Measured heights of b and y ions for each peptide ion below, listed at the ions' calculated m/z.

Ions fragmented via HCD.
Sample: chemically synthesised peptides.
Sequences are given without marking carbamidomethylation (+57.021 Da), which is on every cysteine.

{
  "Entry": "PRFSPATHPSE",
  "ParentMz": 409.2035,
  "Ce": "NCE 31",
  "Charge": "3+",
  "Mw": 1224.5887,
  "peak_mz": [148.060,201.118,235.092,244.634,254.161,293.161,328.679,332.145,369.674,379.203,401.230,447.733,469.204,488.262,539.775,570.252,641.289,656.352,738.342,757.399,894.458],
  "rel_int": [20,9,14,24,29,14,3,54,11,10,13,7,5,100,2,14,22,6,15,16,2],
  "annotation": ["y1","b3^2","y2","b4^2","b2","b5^2","b6^2","y3","y7^2","b7^2","b3","b8^2","y4","b4","b10^2","y5","y6","b6","y7","b7","b8"]
}

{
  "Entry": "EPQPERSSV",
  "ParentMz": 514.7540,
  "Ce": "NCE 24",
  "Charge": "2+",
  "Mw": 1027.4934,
  "peak_mz": [118.086,205.118,227.103,292.150,337.677,355.161,401.706,448.251,450.233,577.294,674.347,802.405],
  "rel_int": [8,7,2,3,17,3,4,11,5,4,100,6],
  "annotation": ["y1","y2","b2","y3","y6^2","b3","y7^2","y4","y8^2","y5","y6","y7"]
}

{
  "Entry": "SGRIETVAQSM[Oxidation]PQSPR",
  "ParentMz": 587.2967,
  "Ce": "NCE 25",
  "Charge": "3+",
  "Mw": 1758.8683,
  "peak_mz": [272.172,292.661,359.204,366.179,372.206,407.725,409.695,471.754,473.724,487.262,509.243,515.270,543.289,584.315,588.788,644.336,701.343,731.350,743.405,744.859,814.442,818.383,942.500,946.441,1017.478,1029.532,1176.568],
  "rel_int": [7,22,10,6,4,10,7,12,8,3,7,15,3,100,7,8,1,12,30,1,24,30,18,9,5,4,8],
  "annotation": ["y2","y5^2","y3","y6^2","b7^2","b8^2","y7^2","b9^2","y8^2","y4","y9^2","b10^2","b5","y5","b11^2","b6","b13^2","y6","b7","b14^2","b8","y7","b9","y8","y9","b10","b11"]
}

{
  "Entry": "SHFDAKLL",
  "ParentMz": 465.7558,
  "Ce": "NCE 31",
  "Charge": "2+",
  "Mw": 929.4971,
  "peak_mz": [132.102,225.098,245.186,343.666,372.167,373.281,400.208,422.240,444.318,487.194,558.231,559.345,686.326,706.413,799.410],
  "rel_int": [12,100,19,3,19,4,16,11,5,26,36,3,17,13,4],
  "annotation": ["y1","b2","y2","b6^2","b3","y3","b7^2","y7^2","y4","b4","b5","y5","b6","y6","b7"]
}

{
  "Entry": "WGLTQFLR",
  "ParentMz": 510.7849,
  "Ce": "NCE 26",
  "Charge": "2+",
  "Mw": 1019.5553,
  "peak_mz": [175.119,244.108,288.203,332.692,357.192,389.235,435.271,458.240,563.330,586.298,664.378,777.462,834.483,846.451],
  "rel_int": [19,54,17,2,17,5,32,6,39,2,93,49,100,2],
  "annotation": ["y1","b2","y2","y5^2","b3","y6^2","y3","b4","y4","b5","y5","y6","y7","b7"]
}